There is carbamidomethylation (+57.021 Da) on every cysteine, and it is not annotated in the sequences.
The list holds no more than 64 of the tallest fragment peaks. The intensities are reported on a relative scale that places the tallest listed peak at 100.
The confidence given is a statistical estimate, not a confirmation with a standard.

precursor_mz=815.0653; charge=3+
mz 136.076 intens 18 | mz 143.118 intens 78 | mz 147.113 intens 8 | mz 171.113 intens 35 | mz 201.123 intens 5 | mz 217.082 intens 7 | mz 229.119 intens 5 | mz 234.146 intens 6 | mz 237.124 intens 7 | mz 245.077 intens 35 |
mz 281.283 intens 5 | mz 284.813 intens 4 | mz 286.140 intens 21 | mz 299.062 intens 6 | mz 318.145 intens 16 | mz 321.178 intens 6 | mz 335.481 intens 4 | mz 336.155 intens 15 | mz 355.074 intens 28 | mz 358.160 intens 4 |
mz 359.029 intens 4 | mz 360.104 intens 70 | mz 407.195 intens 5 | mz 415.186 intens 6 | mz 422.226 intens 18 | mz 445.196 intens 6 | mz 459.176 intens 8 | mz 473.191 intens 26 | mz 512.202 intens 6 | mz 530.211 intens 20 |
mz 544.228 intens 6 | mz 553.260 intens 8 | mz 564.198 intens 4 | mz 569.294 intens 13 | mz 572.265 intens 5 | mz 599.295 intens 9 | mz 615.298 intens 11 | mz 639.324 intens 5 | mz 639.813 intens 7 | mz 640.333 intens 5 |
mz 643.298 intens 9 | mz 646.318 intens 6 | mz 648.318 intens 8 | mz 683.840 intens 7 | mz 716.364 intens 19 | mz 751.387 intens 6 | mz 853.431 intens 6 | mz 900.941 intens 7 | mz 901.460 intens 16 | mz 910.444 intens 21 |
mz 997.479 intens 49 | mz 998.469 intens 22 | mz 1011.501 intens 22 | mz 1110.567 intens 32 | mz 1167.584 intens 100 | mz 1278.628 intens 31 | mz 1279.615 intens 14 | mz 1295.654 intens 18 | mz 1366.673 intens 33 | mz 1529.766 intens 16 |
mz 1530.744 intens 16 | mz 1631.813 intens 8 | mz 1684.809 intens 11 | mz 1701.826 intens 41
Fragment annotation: 136.076: Y immonium | 143.118: a2 | 147.113: y1 | 171.113: b2 | 201.123: internal-LS | 217.082: internal-DE-28 | 229.119: internal-DL | 234.146: y2 | 245.077: internal-DE | 286.140: b3 | 318.145: internal-ATY-18 | 321.178: y3 | 336.155: internal-ATY | 358.160: internal-EDL | 360.104: internal-DED | 407.195: internal-ATYA | 415.186: b4 | 422.226: y4 | 459.176: internal-VDED | 473.191: internal-DEDL | 512.202: b5-18 | 530.211: b5 | 569.294: y5 | 615.298: a6 | 639.324: y12-18^2+ | 639.813: y12-17^2+ | 643.298: b6 | 648.318: y12^2+ | 683.840: y13^2+ | 716.364: y6 | 853.431: y7 | 910.444: y8 | 997.479: y9 | 1110.567: y10 | 1167.584: y11 | 1278.628: y12-17 | 1295.654: y12 | 1366.673: y13 | 1684.809: y16-17 | 1701.826: y16
Candidate: AVDEDLVATYAQGLSGHFFTSSK
Estimated probability: 99%
Also possible: none close
Elemental formula: C109H163N27O37 | Error: +1.5 ppm | Explained intensity: 78% | Backbone bonds with an ion: 19 of 22 | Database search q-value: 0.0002 | From protein: Ras-related protein Rab-24-like (LOC113508897, A0A7E5X5I9) | Protein positions: 132-154 | Taxon: Trichoplusia ni | Residues whose order the peaks leave open: A1-V2, A8-Y10

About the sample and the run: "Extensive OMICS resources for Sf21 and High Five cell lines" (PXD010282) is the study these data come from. The study covers Spodoptera frugiperda and Trichoplusia ni. Recorded for this sample: strain: High Five; material: cells; extract: tryptic peptides, high pH reversed-phase prefractionated; method: MaxQuant Andromeda peak list, HCD FTMS. The peptides result from digestion with trypsin. Fragment peaks have been charge-reduced to 1+ wherever their charge could be determined.